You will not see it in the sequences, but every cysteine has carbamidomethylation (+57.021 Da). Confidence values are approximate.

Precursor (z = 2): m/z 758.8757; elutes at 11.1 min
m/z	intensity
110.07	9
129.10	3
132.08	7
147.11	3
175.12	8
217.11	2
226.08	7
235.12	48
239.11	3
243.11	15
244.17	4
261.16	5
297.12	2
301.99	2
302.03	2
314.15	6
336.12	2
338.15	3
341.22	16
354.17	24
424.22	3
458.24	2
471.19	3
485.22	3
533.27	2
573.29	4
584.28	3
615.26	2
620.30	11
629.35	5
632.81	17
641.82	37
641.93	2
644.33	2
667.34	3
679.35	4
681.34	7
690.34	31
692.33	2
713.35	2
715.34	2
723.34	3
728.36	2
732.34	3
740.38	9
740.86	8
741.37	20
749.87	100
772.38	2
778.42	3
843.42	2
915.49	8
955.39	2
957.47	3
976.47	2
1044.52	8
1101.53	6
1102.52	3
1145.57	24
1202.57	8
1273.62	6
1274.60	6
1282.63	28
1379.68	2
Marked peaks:
y1 +R	175.12
y5	679.35
y6 +V	778.42
y7 +H	915.49
y7++	458.24
y8 +E	1044.52
y9 +T	1145.57
y9++	573.29
y10 +H	1282.63
y10++	641.82
y11 +P	1379.68
y11++	690.34
b2 +HP	235.12
y10-H2O++	632.81
y11-H2O++	681.34
b2-H2O	217.11
b3-H2O	354.17
precursor-H2O++	749.87
internal HT	239.11
immonium H	110.07
Peptide: HPHTEHVQQTFR (confidence 99%)
PTMs: none | Elemental formula: C66H97N23O19 | Theoretical neutral mass: 1515.7331 Da | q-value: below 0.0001 | Source protein: Heat shock protein beta-7 (HSPB7, Q9UBY9) | Location: 154-165 | Precursor neutral mass: 1515.737 Da
Apparently also in the isolation window: NQATGSNAQSSEPPK [z=2] - y1 147.11, b2 243.11, y2 244.17, b3 314.15, y3 341.22, y6 644.33, y7 772.38, y8 843.42, y9 957.47, y12 1202.57

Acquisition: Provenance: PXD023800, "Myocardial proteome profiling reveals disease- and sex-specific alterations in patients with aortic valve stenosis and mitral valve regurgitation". Source species: Homo sapiens. Sample conditions: run type: pooled QC; method: Q Exactive HF-X, label-free data-dependent acquisition, unfractionated. For digestion, trypsin was used. Fragmentation was done with HCD.